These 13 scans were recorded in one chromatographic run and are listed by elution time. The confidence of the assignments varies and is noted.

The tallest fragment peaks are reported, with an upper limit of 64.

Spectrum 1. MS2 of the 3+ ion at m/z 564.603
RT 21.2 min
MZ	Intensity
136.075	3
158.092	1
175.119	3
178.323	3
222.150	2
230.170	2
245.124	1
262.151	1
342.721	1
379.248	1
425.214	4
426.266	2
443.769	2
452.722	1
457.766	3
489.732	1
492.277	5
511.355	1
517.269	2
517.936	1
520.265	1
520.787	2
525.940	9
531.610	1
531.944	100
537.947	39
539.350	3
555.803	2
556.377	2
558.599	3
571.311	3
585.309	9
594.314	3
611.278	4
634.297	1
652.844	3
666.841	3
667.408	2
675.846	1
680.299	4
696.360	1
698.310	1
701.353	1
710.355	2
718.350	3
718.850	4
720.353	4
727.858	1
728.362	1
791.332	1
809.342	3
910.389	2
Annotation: 175.119 y1; 262.151 y2; 425.214 y3; 611.278 y5; 222.150 b2(2+); 556.377 b3; 342.721 b4(2+); 457.766 b6(2+); 634.297 b9(2+); 158.092 y1-17; 245.124 y2-17; 680.299 y6-98; 809.342 y7-98; 910.389 y8-98; 426.266 b2-17; 539.350 b3-17; 667.408 b4-17; 492.277 b7-98(2+); 520.787 b8-98(2+); 585.309 b9-98(2+); 666.841 b10-98(2+); 710.355 b11-98(2+); 531.944 precursor-98(3+); 558.599 precursor-18(3+); 136.075 Imm-Y; 230.170 intact tag
Potential peptides:
* (tmt)-GRLQTES(ph)GEYSR, 0.80
* (tmt)-GRLQT(ph)ESGEYSR, 0.20
These differ only in where the modification sits.
Source protein: Myosin-1 (Myh1, Q5SX40) | Precursor neutral mass: 1690.787 Da

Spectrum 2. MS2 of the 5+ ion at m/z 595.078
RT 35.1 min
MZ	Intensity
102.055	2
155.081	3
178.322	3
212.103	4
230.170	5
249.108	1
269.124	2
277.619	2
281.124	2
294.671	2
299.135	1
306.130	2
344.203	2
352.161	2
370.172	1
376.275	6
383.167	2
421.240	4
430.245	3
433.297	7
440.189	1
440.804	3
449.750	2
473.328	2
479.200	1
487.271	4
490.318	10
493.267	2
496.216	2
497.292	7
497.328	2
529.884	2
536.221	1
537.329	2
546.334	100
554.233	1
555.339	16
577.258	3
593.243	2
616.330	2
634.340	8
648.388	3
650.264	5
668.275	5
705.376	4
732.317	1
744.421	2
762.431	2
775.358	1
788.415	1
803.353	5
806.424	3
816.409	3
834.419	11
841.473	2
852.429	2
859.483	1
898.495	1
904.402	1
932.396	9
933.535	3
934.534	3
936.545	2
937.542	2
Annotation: 376.275 y1; 433.297 y2; 490.318 y3; 648.388 y5; 762.431 y7; 859.483 y8; 430.245 y8(2+); 732.317 b4; 803.353 b5; 932.396 b6; 344.203 y6-18(2+); 744.421 y7-18; 841.473 y8-18; 421.240 y8-18(2+); 898.495 y9-18; 449.750 y9-18(2+); 493.267 y10-18(2+); 487.271 b3-98; 634.340 b4-98; 705.376 b5-98; 834.419 b6-98; 775.358 a5; 904.402 a6; 212.103 int(PGG); 269.124 int(PGGG); 299.135 int(PGGS); 370.172 int(PGGSA); 383.167 int(PGGGGG); 102.055 Imm-E; 230.170 intact tag
Potential peptides:
* (tmt)-TS(ph)SFAEPGGGGGGGGGGPGGSASGPGGTGGGK(tmt), 0.45
* (tmt)-TSS(ph)FAEPGGGGGGGGGGPGGSASGPGGTGGGK(tmt), 0.35
* (tmt)-T(ph)SSFAEPGGGGGGGGGGPGGSASGPGGTGGGK(tmt), 0.10
These differ only in where the modification sits.
Source protein: Glycogen synthase kinase-3 alpha (Gsk3a, Q2NL51) | Precursor neutral mass: 2970.354 Da

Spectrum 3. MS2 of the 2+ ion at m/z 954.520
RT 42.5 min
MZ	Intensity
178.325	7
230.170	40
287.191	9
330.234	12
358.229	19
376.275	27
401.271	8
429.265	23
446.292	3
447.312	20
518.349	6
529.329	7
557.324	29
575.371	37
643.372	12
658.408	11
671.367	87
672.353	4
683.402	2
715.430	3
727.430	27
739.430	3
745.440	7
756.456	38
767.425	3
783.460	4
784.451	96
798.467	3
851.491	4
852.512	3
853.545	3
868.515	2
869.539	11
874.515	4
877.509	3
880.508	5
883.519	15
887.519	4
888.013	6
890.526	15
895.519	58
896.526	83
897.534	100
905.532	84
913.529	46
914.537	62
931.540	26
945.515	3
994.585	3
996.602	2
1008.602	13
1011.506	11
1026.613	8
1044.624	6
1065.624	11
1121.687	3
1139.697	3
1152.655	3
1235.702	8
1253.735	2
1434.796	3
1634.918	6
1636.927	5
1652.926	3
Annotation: 376.275 y1; 447.312 y2; 518.349 y3; 575.371 y4; 1011.506 y8; 287.191 b1; 358.229 b2; 429.265 b3; 557.324 b4; 671.367 b5; 784.451 b6; 897.534 b7; 994.585 b8; 1065.624 b9; 1152.655 b10; 658.408 y5-98; 745.440 y6-98; 913.529 y8-98; 1026.613 y9-98; 1139.697 y10-98; 1253.735 y11-98; 767.425 b6-17; 880.508 b7-17; 1235.702 b11-98; 1434.796 b14-98; 330.234 a2; 401.271 a3; 529.329 a4; 643.372 a5; 756.456 a6; 869.539 a7; 905.532 precursor-98(2+); 945.515 precursor-18(2+); 230.170 intact tag
Potential peptides:
* (tmt)-GAAQNIIPAST(ph)GAAK(tmt), 0.95
PTMs: a TMT 6/10/11-plex tag on the N-terminus, phosphorylation on T11 and a TMT 6/10/11-plex tag on K15 | Precursor neutral mass: 1907.025 Da

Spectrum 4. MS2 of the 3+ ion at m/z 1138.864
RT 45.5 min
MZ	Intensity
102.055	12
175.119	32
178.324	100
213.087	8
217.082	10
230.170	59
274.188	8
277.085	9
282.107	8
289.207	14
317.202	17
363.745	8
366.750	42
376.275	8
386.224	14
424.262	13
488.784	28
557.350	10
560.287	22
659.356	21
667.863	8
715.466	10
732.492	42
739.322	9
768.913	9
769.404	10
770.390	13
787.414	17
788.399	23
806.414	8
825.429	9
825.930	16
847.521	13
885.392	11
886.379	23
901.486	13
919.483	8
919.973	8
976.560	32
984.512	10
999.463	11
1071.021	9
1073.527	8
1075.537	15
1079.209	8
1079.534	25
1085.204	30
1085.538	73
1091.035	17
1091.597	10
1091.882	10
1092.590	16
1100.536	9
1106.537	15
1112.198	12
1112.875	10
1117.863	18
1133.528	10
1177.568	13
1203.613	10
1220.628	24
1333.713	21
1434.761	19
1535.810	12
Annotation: 175.119 y1; 274.188 y2; 732.492 y4; 366.750 y4(2+); 847.521 y5; 424.262 y5(2+); 976.560 y6; 488.784 y6(2+); 1091.597 y7; 1220.628 y8; 1333.713 y9; 1434.761 y10; 1535.810 y11; 825.429 y12(2+); 1071.021 y17(2+); 317.202 b1; 885.392 b6; 715.466 y4-17; 1203.613 y8-17; 386.224 b2-98; 560.287 b4-98; 659.356 b5-98; 739.322 b5-18; 787.414 b6-98; 289.207 a1; 217.082 int(ES); 277.085 int(M(ox)E); 102.055 Imm-E; 230.170 intact tag; 825.930 y12(2+)+i
Potential peptides:
* (tmt)-SS(ph)SSVQLM(ox)ESSESTNTTIEDEDTK(tmt)VR, 0.55
* (tmt)-SSS(ph)SVQLM(ox)ESSESTNTTIEDEDTK(tmt)VR, 0.30
* (tmt)-SSSS(ph)VQLM(ox)ESSESTNTTIEDEDTK(tmt)VR, 0.15
These differ only in where the modification sits.
Source protein: Isoform Alpha KAP of Calcium/calmodulin-dependent protein kinase type II subunit alpha (Camk2a, P11798-2) | Precursor neutral mass: 3413.570 Da

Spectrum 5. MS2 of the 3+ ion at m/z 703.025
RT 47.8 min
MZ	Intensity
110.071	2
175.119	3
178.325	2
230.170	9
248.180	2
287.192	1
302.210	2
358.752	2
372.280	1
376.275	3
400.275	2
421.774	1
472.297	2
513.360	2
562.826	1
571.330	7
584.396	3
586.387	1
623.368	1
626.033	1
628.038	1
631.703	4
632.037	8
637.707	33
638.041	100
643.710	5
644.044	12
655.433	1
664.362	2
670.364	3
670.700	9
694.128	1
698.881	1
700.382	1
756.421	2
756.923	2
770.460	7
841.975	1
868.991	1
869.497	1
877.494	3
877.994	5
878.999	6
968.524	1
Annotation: 175.119 y1; 302.210 y3(2+); 358.752 y4(2+); 287.192 b1; 400.275 b2; 513.360 b3; 584.396 b4; 655.433 b5; 770.460 b6; 586.387 y3-17; 421.774 y6-98(2+); 472.297 y7-98(2+); 968.524 b8-98; 372.280 a2; 670.364 precursor-98(3+); 230.170 intact tag
Potential peptides:
* (tmt)-GILAADES(ph)TGS(ph)IAK(tmt)R, 0.80
* (tmt)-GILAADES(ph)T(ph)GSIAK(tmt)R, 0.05
* something unlisted, 0.15
These differ only in where the modification sits.
Precursor neutral mass: 2106.053 Da

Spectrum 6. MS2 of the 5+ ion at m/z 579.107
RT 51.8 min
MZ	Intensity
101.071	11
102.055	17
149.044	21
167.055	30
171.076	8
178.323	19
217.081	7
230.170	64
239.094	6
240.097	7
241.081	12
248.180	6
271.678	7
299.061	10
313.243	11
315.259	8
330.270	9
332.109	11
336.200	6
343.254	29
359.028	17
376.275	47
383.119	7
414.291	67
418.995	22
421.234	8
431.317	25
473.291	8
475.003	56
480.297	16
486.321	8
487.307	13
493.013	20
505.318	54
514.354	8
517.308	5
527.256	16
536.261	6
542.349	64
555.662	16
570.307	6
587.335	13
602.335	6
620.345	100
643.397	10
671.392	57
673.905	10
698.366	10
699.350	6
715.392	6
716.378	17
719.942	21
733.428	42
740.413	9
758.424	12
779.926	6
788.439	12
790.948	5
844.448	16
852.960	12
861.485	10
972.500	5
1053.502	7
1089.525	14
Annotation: 376.275 y1; 343.254 b1; 414.291 b2; 542.349 b3; 671.392 b4; 620.345 y3-18; 315.259 a1; 514.354 a3; 643.397 a4; 101.071 Imm-Q; 102.055 Imm-E; 230.170 intact tag
Potential peptides:
* (tmt)-LAQEEES(ph)EAK(tmt)RLAIM(ox)MMK(tmt), 0.20
* (tmt)-LAQEEES(ph)EAK(tmt)RLAIMM(ox)MK(tmt), 0.15
* (tmt)-LAQEEES(ph)EAK(tmt)RLAIMMM(ox)K(tmt), 0.15
* something unlisted, 0.50
These differ only in where the modification sits.
Precursor neutral mass: 2890.499 Da

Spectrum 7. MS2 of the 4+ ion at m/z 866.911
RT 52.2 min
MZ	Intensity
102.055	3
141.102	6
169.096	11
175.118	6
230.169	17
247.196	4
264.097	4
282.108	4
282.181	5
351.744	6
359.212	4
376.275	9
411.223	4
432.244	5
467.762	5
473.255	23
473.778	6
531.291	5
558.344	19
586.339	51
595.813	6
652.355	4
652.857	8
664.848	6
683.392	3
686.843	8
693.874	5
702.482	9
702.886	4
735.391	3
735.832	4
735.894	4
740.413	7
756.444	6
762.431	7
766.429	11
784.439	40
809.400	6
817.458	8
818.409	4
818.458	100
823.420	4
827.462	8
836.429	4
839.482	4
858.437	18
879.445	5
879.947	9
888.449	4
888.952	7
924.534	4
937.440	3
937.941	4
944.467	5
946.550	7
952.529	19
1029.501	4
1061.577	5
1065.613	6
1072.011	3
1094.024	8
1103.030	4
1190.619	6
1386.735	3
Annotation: 175.118 y1; 702.482 y4; 351.744 y4(2+); 946.550 y6; 473.778 y6(2+); 1061.577 y7; 531.291 y7(2+); 1190.619 y8; 595.813 y8(2+); 652.355 y9(2+); 937.440 y14(2+); 359.212 b1; 473.255 b2; 586.339 b3; 683.392 b4; 784.439 b5; 952.529 b7; 1065.613 b8; 1386.735 y10-98; 693.874 y10-98(2+); 888.449 y14-98(2+); 766.429 b5-18; 558.344 a3; 756.444 a5; 924.534 a7; 141.102 int(PA-28); 169.096 int(PA); 282.181 int(PAL); 411.223 int(PALE); 102.055 Imm-E; 230.169 intact tag; 888.952 y14-98(2+)+i; 937.941 y14(2+)+i
Potential peptides:
* (tmt)-ENIPTPALES(ph)TESSNTT(ph)IEDEDVK(tmt)AR, 0.50
* (tmt)-ENIPTPALEST(ph)ESSNTT(ph)IEDEDVK(tmt)AR, 0.15
* (tmt)-ENIPTPALES(ph)TES(ph)SNTTIEDEDVK(tmt)AR, 0.10
* (tmt)-ENIPTPALES(ph)TESS(ph)NTTIEDEDVK(tmt)AR, 0.10
* something unlisted, 0.15
These differ only in where the modification sits.
Source protein: Calcium/calmodulin-dependent protein kinase II, delta (Camk2d, F6RWZ9) | Precursor neutral mass: 3463.615 Da

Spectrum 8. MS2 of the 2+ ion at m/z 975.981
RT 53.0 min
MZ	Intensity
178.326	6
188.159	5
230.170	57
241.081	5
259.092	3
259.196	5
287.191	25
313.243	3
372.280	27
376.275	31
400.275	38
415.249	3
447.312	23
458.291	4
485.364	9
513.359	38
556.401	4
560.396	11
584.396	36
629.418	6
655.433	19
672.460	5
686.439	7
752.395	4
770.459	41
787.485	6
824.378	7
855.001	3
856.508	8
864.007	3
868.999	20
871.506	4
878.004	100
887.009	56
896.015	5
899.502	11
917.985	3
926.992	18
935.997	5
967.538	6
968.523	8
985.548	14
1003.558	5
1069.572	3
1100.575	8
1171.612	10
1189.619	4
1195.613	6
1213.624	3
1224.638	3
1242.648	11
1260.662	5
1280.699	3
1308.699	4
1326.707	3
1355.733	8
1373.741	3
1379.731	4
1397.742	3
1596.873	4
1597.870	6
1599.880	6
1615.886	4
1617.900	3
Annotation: 376.275 y1; 447.312 y2; 560.396 y3; 287.191 b1; 400.275 b2; 513.359 b3; 584.396 b4; 655.433 b5; 770.459 b6; 899.502 b7; 629.418 y4-98; 686.439 y5-98; 787.485 y6-98; 824.378 y13-17(2+); 968.523 b8-98; 1069.572 b9-98; 259.196 a1; 372.280 a2; 485.364 a3; 556.401 a4; 871.506 a7; 926.992 precursor-98(2+); 230.170 intact tag
Potential peptides:
* (tmt)-GILAADES(ph)TGS(ph)IAK(tmt), 0.98
PTMs: a TMT 6/10/11-plex tag on the N-terminus, phosphorylation on S8, phosphorylation on S11 and a TMT 6/10/11-plex tag on K14 | Precursor neutral mass: 1949.947 Da

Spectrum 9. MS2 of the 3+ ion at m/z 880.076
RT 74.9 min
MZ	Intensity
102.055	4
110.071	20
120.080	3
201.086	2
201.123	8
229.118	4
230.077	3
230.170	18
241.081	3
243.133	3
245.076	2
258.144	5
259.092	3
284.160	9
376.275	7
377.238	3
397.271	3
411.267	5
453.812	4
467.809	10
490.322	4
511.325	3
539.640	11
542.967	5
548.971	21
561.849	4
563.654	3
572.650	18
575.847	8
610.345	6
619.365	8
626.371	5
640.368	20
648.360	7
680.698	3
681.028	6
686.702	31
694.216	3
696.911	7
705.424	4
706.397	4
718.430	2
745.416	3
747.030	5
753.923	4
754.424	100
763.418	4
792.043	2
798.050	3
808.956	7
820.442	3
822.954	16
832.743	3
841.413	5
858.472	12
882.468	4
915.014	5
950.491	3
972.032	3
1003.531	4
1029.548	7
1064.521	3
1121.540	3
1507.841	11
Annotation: 411.267 b3(2+); 467.809 b4(2+); 511.325 b5(2+); 575.847 b6(2+); 640.368 b7(2+); 696.911 b8(2+); 1507.841 b9; 754.424 b9(2+); 822.954 b10(2+); 858.472 b11(2+); 915.014 b12(2+); 972.032 b13(2+); 1029.548 b14(2+); 745.416 b9-18(2+); 201.123 int(IS); 229.118 int(LD); 230.077 int(ND); 241.081 int(EE-18); 243.133 int(EL); 259.092 int(EE); 102.055 Imm-E; 110.071 Imm-H; 230.170 intact tag
Potential peptides:
* (tmt)-YK(tmt)AISEELDHALNDM(ox)TS(ph)M(ox), 0.65
* (tmt)-YK(tmt)AISEELDHALNDM(ox)T(ph)SM(ox), 0.30
These differ only in where the modification sits.
Source protein: Tropomyosin 1, alpha (Tpm1, Q8BSH3) | Precursor neutral mass: 2637.206 Da

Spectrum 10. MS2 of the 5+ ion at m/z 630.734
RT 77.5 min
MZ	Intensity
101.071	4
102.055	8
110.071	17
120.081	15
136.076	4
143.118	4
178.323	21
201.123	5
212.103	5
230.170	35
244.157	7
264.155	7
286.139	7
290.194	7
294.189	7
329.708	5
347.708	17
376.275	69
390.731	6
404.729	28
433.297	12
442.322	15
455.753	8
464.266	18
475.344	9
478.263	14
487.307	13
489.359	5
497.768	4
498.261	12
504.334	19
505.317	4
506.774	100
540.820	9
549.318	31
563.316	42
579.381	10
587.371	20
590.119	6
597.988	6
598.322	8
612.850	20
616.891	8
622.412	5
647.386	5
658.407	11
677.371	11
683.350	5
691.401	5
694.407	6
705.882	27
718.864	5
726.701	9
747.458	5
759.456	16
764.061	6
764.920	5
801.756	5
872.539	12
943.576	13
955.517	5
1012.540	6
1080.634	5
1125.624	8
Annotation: 376.275 y1; 504.334 y2; 442.322 b2; 579.381 b3; 290.194 b3(2+); 694.407 b4; 347.708 b4(2+); 404.729 b5(2+); 955.517 b6; 478.263 b6(2+); 1012.540 b7; 506.774 b7(2+); 1125.624 b8; 563.316 b8(2+); 612.850 b9(2+); 677.371 b10(2+); 705.882 b11(2+); 487.307 y2-17; 244.157 y2-17(2+); 587.371 y3-98; 294.189 y3-98(2+); 658.407 y4-98; 329.708 y4-98(2+); 759.456 y5-98; 872.539 y6-98; 943.576 y7-98; 1080.634 y8-98; 540.820 y8-98(2+); 691.401 y11-98(2+); 764.920 y12-98(2+); 497.768 b7-18(2+); 498.261 b7-17(2+); 201.123 int(TV); 286.139 int(VEG); 101.071 Imm-Q; 102.055 Imm-E; 110.071 Imm-H; 120.081 Imm-F; 230.170 intact tag
Potential peptides:
* (tmt)-VIHDNFGIVEGLM(ox)TTVHAITAT(ph)QK(tmt), 0.99
PTMs: a TMT 6/10/11-plex tag on the N-terminus, oxidation on M13, phosphorylation on T22 and a TMT 6/10/11-plex tag on K24 | Precursor neutral mass: 3148.634 Da

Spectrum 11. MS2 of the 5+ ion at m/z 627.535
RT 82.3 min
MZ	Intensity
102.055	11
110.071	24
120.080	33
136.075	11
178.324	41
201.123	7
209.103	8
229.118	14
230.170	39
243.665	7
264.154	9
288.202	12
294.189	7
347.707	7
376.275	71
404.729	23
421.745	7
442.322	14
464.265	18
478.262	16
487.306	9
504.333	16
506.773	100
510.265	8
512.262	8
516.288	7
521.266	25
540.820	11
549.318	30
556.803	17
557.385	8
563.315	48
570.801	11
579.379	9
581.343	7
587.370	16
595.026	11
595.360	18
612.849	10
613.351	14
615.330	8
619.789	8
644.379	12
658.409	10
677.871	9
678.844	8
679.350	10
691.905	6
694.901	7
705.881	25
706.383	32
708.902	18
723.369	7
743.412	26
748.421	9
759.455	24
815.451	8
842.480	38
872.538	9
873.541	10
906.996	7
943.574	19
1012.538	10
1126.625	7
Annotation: 376.275 y1; 504.333 y2; 442.322 b2; 579.379 b3; 347.707 b4(2+); 404.729 b5(2+); 478.262 b6(2+); 1012.538 b7; 506.773 b7(2+); 563.315 b8(2+); 612.849 b9(2+); 705.881 b11(2+); 487.306 y2-17; 587.370 y3-98; 294.189 y3-98(2+); 658.409 y4-98; 759.455 y5-98; 872.538 y6-98; 943.574 y7-98; 540.820 y8-98(2+); 201.123 int(TV); 209.103 int(HA); 229.118 int(VE); 102.055 Imm-E; 110.071 Imm-H; 120.080 Imm-F; 230.170 intact tag; 613.351 b9(2+)+i; 706.383 b11(2+)+i; 873.541 y6-98+i
Potential peptides:
* (tmt)-VIHDNFGIVEGLMTTVHAITAT(ph)QK(tmt), 0.98
PTMs: a TMT 6/10/11-plex tag on the N-terminus, phosphorylation on T22 and a TMT 6/10/11-plex tag on K24 | Precursor neutral mass: 3132.639 Da

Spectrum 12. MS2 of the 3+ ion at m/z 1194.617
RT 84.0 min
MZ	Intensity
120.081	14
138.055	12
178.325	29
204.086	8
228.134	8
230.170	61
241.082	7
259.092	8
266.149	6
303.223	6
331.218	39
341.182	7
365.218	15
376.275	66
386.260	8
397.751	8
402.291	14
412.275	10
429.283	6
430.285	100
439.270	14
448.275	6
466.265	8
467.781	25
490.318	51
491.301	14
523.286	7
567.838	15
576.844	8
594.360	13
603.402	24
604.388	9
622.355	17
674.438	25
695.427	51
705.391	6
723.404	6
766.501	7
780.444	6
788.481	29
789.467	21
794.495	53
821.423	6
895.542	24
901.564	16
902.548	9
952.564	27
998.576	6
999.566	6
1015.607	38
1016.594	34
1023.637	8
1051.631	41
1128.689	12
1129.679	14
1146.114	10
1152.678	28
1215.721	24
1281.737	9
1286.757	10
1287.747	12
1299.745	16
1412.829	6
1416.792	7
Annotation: 376.275 y1; 490.318 y2; 603.402 y3; 674.438 y4; 788.481 y5; 901.564 y6; 1015.607 y7; 1128.689 y8; 1215.721 y9; 1286.757 y10; 331.218 b1; 430.285 b2; 695.427 b5; 794.495 b6; 895.542 b7; 952.564 b8; 1051.631 b9; 1152.678 b10; 1299.745 b11; 1412.829 b12; 998.576 y7-17; 412.275 b2-18; 1281.737 b11-18; 303.223 a1; 402.291 a2; 766.501 a6; 1023.637 a9; 228.134 int(IN); 241.082 int(EE-18); 259.092 int(EE); 266.149 int(PPA); 365.218 int(VPPA); 466.265 int(PPAVT); 523.286 int(PPAVTG); 120.081 Imm-F; 230.170 intact tag
Potential peptides:
* (tmt)-TVPPAVTGVTFLSGGQS(ph)EEEASINLNAINK(tmt), 0.50
* (tmt)-TVPPAVTGVTFLS(ph)GGQSEEEASINLNAINK(tmt), 0.50
These differ only in where the modification sits.
Source protein: Fructose-bisphosphate aldolase A (Aldoa, P05064) | Precursor neutral mass: 3580.829 Da

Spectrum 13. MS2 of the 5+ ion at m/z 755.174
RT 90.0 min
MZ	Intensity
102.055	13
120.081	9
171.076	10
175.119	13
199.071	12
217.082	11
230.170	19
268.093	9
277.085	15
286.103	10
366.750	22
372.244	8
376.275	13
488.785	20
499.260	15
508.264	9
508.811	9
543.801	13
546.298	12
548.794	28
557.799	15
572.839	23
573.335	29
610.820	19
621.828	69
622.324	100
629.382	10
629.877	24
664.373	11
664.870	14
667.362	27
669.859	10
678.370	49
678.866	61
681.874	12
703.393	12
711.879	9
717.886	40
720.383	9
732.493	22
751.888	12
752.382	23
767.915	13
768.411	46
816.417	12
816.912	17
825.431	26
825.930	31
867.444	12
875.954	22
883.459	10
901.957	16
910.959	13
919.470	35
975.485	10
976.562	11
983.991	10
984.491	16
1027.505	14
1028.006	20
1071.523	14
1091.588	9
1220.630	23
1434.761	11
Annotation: 175.119 y1; 732.493 y4; 366.750 y4(2+); 976.562 y6; 488.785 y6(2+); 1091.588 y7; 546.298 y7(2+); 1220.630 y8; 610.820 y8(2+); 667.362 y9(2+); 1434.761 y10; 717.886 y10(2+); 768.411 y11(2+); 825.431 y12(2+); 875.954 y13(2+); 919.470 y14(2+); 983.991 y15(2+); 1027.505 y16(2+); 508.264 b5(2+); 557.799 b6(2+); 621.828 b7(2+); 678.370 b8(2+); 751.888 b9(2+); 816.417 b10(2+); 816.912 y12-17(2+); 867.444 y13-17(2+); 910.959 y14-17(2+); 975.485 y15-17(2+); 372.244 b3-98(2+); 499.260 b5-18(2+); 508.811 b6-98(2+); 548.794 b6-18(2+); 572.839 b7-98(2+); 629.382 b8-98(2+); 669.859 b8-17(2+); 199.071 int(ES-18); 217.082 int(ES); 277.085 int(M(ox)E); 102.055 Imm-E; 230.170 intact tag; 678.866 b8(2+)+i; 825.930 y12(2+)+i; 984.491 y15(2+)+i; 1028.006 y16(2+)+i
Potential peptides:
* (tmt)-K(tmt)SS(ph)SSVQLM(ox)ESSESTNTTIEDEDTK(tmt)VR, 0.55
* (tmt)-K(tmt)S(ph)SSSVQLM(ox)ESSESTNTTIEDEDTK(tmt)VR, 0.40
These differ only in where the modification sits.
Source protein: Isoform Alpha KAP of Calcium/calmodulin-dependent protein kinase type II subunit alpha (Camk2a, P11798-2) | Precursor neutral mass: 3770.834 Da

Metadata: Sample origin: Mus musculus. Sample details: strain: C57BL/6J; material: quadriceps muscle; extract: TiO2 phosphopeptide enrichment (acetyl-lysine flow-through); sex: female; mixed groups: young, aged, aged + Corylin, pooled reference. The protein sample was treated with trypsin for digestion. The peptides were measured on Orbitrap Fusion Lumos.